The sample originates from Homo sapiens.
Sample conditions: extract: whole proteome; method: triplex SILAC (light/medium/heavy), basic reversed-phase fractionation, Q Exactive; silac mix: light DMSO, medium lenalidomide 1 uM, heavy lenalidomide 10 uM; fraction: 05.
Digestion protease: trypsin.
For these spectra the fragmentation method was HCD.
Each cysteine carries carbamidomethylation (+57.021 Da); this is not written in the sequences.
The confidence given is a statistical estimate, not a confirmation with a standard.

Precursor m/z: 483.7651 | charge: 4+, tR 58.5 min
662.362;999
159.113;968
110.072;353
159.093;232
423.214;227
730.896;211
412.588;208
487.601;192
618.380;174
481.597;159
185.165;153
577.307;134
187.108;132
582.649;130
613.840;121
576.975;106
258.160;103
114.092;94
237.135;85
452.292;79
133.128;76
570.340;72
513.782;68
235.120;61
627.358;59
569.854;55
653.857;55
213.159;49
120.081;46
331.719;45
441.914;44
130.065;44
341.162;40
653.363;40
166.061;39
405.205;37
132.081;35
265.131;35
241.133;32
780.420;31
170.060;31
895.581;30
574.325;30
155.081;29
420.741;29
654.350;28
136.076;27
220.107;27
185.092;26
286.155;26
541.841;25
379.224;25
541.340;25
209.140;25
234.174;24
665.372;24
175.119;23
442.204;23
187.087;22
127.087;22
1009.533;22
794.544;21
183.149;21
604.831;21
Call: SVWVHPSLWGRPQGLGR
Reliability: firm
Competing matches: none
PTMs: none | Formula: C89H134N28O21 | Calculated monoisotopic mass: 1931.0278 Da | Mass error: +1.8 ppm | Share of listed intensity explained: 66% | Bond coverage: 8 of 16 | Protein: Stabilin-1 (STAB1, Q9NY15) | Position in protein: 1928-1944 | Organism: Homo sapiens | Observed mass: 1931.031 Da
Labelled peaks:
175.119,y1
627.358,y6
420.741,y8^2
513.782,y9^2
613.840,y11^2
662.362,y12^2
441.914,y12^3
730.896,y13^2
487.601,y13^3
582.649,y15^3
187.108,b2
1009.533,y9-NH3
604.831,y11-H2O^2
653.363,y12-H2O^2
653.857,y12-NH3^2
159.113,a2
185.092,internal PS
209.140,internal VH-CO
235.120,internal HP
237.135,internal VH
258.160,internal VW-CO
286.155,internal VW
423.214,internal WVH
110.072,Imm-H
159.093,Imm-W